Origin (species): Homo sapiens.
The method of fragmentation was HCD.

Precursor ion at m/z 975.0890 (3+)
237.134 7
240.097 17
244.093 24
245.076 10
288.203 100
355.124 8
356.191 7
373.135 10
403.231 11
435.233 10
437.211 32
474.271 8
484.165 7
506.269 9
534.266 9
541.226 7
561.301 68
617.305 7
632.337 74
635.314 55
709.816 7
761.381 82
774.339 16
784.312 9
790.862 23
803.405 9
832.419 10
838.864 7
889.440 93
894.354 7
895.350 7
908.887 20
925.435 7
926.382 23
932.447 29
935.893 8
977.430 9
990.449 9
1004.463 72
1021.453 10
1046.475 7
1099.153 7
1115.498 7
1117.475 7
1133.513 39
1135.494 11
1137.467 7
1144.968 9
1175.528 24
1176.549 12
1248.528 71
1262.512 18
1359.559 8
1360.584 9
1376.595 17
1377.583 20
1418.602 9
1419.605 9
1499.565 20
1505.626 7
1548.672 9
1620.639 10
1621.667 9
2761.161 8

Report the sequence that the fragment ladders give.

A neutral mass of 2922.245 Da follows from the precursor at m/z 975.0890 with charge 3+.

Reading from the C-terminal end, the y series starts at water plus a proton (19.018):
y2 288.203: +269.185 = a gap (could be L/I + R, in either order)
y3 403.231: +115.028 = D
y4 474.271: +71.040 = A
y5 561.301: +87.030 = S
y6 632.337: +71.036 = A
y7 761.381: +129.044 = E
y8 832.419: +71.038 = A
y9 889.440: +57.021 = G
y10 1004.463: +115.023 = perhaps D
y11 1133.513: +129.050 = E
y12 1248.528: +115.015 = D
y13 1376.595: +128.067 = Q
y14 1505.626: +129.031 = E
y15 1620.639: +115.013 = D
Step from the last y ion to MH+: 1302.61 = a gap, left open

Stepping through the b ions from the N-terminus, beginning from a proton (1.007):
b? 435.233: +434.226 = a gap, left open
b? 506.269: +71.036 = A
b? 635.314: +129.045 = E
b? 803.405: +168.091 = a gap (could be A + P, in either order)
b? 932.447: +129.042 = E
b? 1046.475: +114.028 = N
b? 1175.528: +129.053 = E
b? 1418.602: +243.074 = a gap (could be D + Q, or E + N, in either order)

Across the two ladders, b 1175.528 to the complement of y 1620.639: 128.09 = Q

So far the sequence reads [434.226 Da]AE[168.091 Da]ENEQDEQDE[115.023 Da]GAEASAD[269.185 Da], with masses in place of the unread parts.

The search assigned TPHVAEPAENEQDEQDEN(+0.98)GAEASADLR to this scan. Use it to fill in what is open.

The gap of 434.226 is TPHV, calculated 434.228.
The gap of 168.091 is PA, calculated 168.090.
The gap of 115.023 is N(+0.98), calculated 115.027.
The gap of 269.185 is LR, calculated 269.185.
Peptide mass: 2922.239 Da (calculated).

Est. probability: 99%
Fragment matches:
237.13	int HV
244.09	int EN
245.08	int DE
288.20	y2
355.12	int ENE-H2O
373.14	int ENE
403.23	y3
435.23	b4
437.21	int HVAE
474.27	y4
506.27	b5
534.27	int PHVAE
541.23	int PAENE
561.30	y5
617.31	b6-H2O
632.34	y6
635.31	b6
709.82	b13^2+
761.38	y7
774.34	b14^2+
803.41	b8
832.42	y8
889.44	y9
932.45	b9
1004.46	y10
1046.48	b10
1115.50	y11-H2O
1133.51	y11
1137.47	b21-H2O^2+
1144.97	y21^2+
1175.53	b11
1248.53	y12
1359.56	y13-NH3
1376.60	y13
1418.60	b13
1419.61	b13 iso1
1505.63	y14
1620.64	y15